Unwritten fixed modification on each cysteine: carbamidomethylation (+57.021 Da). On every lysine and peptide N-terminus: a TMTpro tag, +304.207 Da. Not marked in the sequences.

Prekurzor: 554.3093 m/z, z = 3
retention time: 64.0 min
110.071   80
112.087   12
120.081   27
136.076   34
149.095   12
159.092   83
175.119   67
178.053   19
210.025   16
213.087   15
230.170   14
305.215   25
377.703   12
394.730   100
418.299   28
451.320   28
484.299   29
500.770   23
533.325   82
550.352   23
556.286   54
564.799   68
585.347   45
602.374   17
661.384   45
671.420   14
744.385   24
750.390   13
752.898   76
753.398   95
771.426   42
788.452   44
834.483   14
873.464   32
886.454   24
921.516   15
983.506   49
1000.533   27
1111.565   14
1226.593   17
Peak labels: Imm-R-NH3 112.087, Imm-W 159.092, y1+ 175.119, int PD 213.087, cleaved tag 305.215, y6++ 394.730, b1+ 418.299, y4-NH3+ 484.299, y8++ 500.770, b2+ 533.325, y9-NH3++ 556.286, y9++ 564.799, y5-NH3+ 585.347, y5+ 602.374, b3+ 661.384, y6-NH3+ 771.426, y6+ 788.452, b5+ 873.464, y7-NH3+ 886.454, y8-NH3+ 983.506, y8+ 1000.533, y9-NH3+ 1111.565, y10-NH3+ 1226.593
Putative peptide: LDQPDWTGRLR
Confidence: 99%
Mods: only the fixed ones
Molecular formula: C67[13C]7H118N20[15N]2O21
Explained intensity: 65%
Backbone bonds with an ion: 6 of 10
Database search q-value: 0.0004
Order not fixed by the main ion series: P4-D5, T7-L10

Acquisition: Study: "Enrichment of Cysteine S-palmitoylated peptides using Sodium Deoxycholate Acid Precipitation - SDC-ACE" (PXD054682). The study covers Acyrthosiphon pisum and Mus musculus. The sample: material: tissue membrane protein fraction (pooled TMT mix of six tissues); tmt channels: kidney, heart, brain, liver, brown adipose tissue, white adipose tissue (2 replicates each), tissue mixture; extract: SDC-ACE enriched de-palmitoylated peptides; method: TMTpro labelling, high pH RP fractionation, Orbitrap Exploris 480, HCD; fraction: high pH fraction 04. Digestion enzyme: trypsin. The spectra were recorded with HCD fragmentation.